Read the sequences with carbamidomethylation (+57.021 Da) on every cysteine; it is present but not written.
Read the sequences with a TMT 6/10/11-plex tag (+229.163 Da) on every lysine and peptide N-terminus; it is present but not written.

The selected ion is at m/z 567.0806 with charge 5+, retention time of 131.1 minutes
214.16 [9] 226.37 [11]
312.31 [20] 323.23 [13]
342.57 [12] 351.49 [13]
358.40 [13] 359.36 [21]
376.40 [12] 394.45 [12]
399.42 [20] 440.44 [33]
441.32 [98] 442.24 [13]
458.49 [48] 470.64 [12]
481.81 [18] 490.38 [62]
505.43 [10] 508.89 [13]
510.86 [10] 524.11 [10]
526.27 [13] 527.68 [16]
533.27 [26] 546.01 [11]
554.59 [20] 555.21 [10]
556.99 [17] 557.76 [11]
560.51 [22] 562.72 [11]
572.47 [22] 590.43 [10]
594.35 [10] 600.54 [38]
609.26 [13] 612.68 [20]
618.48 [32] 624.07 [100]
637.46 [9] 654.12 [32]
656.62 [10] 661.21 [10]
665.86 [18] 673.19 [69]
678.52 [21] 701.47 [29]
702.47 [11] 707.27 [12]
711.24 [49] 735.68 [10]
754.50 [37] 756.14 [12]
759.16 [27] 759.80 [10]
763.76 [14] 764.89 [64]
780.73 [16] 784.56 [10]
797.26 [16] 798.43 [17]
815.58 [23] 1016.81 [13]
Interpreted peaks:
312.31: y2+ +HR
441.32: y3+ +E
490.38: y8++
554.59: y9++ +Q
654.12: y11++ +AQ
600.54: y15+++
624.07: y16+++ +A
673.19: y17+++ +F
359.36: b1+ +E
458.49: b2+ +V
572.47: b3+ +N
701.47: b4+ +E
815.58: b5+ +N
763.76: b11++
440.44: b2-H2O+
754.50: y19+++ or b11-H2O++
442.24: y3+ iso1
702.47: b4+ iso1
Best match: EVNENFAIDLIAQQPVNEVEHR, carrying a calcium ion in place of two protons (+37.947 Da) at an undetermined site
Match probability: 0.90
Organism: Mus musculus
Neutral mass: 2830.367 Da

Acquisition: Species: Mus musculus. The sample: strain: Diversity Outbred; material: heart; mixed in run: 10 mice of ages 6, 12 and 18 months, both sexes. The peptides result from digestion with trypsin. MS instrument: Orbitrap Fusion | fragmentation: CID. Fragment m/z values are accurate only to about 0.5.